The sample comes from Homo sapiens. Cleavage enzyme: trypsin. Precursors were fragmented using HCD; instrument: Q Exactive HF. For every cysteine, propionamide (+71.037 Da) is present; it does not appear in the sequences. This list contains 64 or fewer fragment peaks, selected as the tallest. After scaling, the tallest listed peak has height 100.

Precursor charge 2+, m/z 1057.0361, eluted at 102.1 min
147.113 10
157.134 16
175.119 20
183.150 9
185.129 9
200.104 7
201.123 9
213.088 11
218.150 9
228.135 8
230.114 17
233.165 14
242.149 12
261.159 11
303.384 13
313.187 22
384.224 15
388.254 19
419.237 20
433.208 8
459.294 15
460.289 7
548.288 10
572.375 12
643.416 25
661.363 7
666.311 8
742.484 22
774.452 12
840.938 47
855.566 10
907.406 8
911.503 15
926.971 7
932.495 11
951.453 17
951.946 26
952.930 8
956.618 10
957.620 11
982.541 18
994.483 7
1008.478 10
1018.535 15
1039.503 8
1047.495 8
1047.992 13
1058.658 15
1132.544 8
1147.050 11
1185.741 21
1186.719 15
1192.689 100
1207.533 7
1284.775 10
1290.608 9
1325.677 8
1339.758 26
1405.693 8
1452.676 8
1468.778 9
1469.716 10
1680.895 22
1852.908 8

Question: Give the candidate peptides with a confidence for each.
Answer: LFGDPDEFPLAHLLEPFR - 0.90

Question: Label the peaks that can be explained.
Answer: 175.119: y1; 233.165: a2; 261.159: b2; 419.237: y3; 433.208: b4; 548.288: y4; 661.363: y5; 774.452: y6; 840.938: y14^2; 911.503: y7; 926.971: y16^2; 982.541: y8; 1192.689: y10; 1339.758: y11; 1468.778: y12; 1680.895: y14; 1852.908: y16

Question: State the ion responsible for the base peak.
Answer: The peak at m/z 1192.689 comes from y10, that is, the last 10 residues (PLAHLLEPFR), charge 1+.

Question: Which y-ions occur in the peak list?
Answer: y1, y3, y4, y5, y6, y7, y8, y10, y11, y12, y14 and y16.

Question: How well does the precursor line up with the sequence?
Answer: Against the calculated m/z of 1057.0413, the error is -4.9 ppm.